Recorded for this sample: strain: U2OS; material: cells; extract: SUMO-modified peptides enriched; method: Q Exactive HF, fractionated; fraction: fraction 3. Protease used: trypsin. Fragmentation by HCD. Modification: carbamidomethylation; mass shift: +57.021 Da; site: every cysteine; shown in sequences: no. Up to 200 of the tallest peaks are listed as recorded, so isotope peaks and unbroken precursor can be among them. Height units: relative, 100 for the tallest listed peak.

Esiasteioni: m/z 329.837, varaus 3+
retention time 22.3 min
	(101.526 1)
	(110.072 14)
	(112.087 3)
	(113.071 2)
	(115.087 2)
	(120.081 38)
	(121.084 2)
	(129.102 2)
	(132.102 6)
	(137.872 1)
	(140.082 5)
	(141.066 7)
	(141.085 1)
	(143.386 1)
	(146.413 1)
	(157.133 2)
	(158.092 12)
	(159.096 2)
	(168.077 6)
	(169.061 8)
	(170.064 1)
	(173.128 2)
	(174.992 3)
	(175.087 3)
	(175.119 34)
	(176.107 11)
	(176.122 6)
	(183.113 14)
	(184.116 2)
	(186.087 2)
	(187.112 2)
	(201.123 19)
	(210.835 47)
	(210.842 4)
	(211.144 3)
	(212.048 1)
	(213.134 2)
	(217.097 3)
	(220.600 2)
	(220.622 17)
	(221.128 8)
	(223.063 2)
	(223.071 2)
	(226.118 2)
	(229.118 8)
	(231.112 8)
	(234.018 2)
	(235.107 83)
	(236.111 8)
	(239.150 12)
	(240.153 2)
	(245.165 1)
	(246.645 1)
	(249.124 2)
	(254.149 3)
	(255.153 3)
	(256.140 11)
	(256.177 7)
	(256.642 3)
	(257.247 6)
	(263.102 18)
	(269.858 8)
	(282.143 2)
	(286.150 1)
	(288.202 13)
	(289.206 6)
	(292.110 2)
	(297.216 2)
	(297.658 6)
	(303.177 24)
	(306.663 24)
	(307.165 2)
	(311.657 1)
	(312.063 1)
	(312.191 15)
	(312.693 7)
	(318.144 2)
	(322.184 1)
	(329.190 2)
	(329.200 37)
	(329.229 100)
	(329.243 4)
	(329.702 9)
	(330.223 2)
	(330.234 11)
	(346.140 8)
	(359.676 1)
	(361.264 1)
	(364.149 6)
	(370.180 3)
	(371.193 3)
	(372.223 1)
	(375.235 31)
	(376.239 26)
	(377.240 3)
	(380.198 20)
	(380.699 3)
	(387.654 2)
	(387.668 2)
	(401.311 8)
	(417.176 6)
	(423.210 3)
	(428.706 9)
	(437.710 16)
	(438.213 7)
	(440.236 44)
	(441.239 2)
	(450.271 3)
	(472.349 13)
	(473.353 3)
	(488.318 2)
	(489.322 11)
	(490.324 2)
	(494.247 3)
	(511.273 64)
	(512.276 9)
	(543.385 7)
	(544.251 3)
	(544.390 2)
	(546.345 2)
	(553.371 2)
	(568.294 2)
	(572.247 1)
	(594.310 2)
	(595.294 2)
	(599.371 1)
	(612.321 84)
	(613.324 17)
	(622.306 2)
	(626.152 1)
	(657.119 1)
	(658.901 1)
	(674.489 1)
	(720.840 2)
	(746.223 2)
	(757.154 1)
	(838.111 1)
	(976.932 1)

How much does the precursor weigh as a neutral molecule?
986.489 Da, calculated as (m/z − 1.00728) × 3.

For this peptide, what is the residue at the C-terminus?
Arginine (R)

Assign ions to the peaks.
m/z 175.119: y1 +R
m/z 303.177: y2 +Q
m/z 440.236: y3 +H
m/z 220.622: y3²⁺
m/z 511.273: y4 +A
m/z 256.140: y4²⁺
m/z 612.321: y5 +T
m/z 306.663: y5²⁺
m/z 380.198: y6²⁺ +F
m/z 437.710: y7²⁺ +D
m/z 229.118: b2 +LD
m/z 158.092: y1-NH3
m/z 286.150: y2-NH3
m/z 423.210: y3-NH3
m/z 494.247: y4-NH3
m/z 594.310: y5-H2O
m/z 595.294: y5-NH3
m/z 297.658: y5-H2O²⁺
m/z 371.193: y6-H2O²⁺
m/z 428.706: y7-H2O²⁺
m/z 201.123: a2
m/z 221.128: int FT-CO
m/z 231.112: int FT-H2O
m/z 235.107: int DF-CO
m/z 249.124: int FT
m/z 263.102: int DF
m/z 346.140: int DFT-H2O
m/z 364.149: int DFT
m/z 110.072: imm(H)
m/z 112.087: imm(R-NH3)
m/z 120.081: imm(F)
m/z 121.084: imm(F) isotope
m/z 159.096: y1-NH3 isotope
m/z 176.122: y1 isotope
m/z 236.111: int DF-CO isotope
m/z 256.642: y4²⁺ isotope
m/z 307.165: y5²⁺ isotope
m/z 380.699: y6²⁺ isotope
m/z 438.213: y7²⁺ isotope
m/z 441.239: y3 isotope
m/z 512.276: y4 isotope
m/z 613.324: y5 isotope

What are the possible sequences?
LDFTAHQR
Confidence in the match: very strong

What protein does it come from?
Zinc finger protein 658 (ZNF658, Q5TYW1), residues 366 to 373 (other genes whose proteins hold it: 1).

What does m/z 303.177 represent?
m/z 303.177 is labelled y2, which refers to the last 2 residues (QR), charge 1+.